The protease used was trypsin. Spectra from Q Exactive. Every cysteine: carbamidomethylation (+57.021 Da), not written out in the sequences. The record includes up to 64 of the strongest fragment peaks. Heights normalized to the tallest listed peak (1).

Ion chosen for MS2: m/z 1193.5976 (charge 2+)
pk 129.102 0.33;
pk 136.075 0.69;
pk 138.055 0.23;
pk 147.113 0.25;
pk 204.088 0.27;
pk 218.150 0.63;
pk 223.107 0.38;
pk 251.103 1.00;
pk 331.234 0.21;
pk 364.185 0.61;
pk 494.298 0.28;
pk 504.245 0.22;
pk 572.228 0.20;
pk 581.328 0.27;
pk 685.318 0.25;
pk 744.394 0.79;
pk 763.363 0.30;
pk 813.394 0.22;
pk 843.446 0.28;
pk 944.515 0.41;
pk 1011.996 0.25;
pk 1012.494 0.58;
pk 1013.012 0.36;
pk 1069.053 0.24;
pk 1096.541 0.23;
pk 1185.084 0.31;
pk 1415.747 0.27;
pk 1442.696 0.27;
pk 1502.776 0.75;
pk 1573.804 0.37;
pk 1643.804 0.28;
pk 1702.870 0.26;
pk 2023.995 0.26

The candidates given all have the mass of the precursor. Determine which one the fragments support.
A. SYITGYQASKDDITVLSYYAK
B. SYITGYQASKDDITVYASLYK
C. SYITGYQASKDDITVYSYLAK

Option C. Matched ions (b and y): 14 for A, 14 for B and 17 for C.

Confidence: almost certain
Fragment ions: {"129.102": "y1-H2O", "136.075": "Imm-Y", "147.113": "y1", "218.150": "y2", "223.107": "a2", "251.103": "b2", "331.234": "y3", "364.185": "b3", "494.298": "y4", "504.245": "b5-H2O", "581.328": "y5", "685.318": "b6", "744.394": "y6", "763.363": "b14-H2O²⁺", "813.394": "b7", "843.446": "y7", "944.515": "y8", "1011.996": "y18²⁺", "1012.494": "y18²⁺+i", "1185.084": "parent-NH3²⁺", "1415.747": "y12", "1442.696": "b13", "1502.776": "y13", "1573.804": "y14"}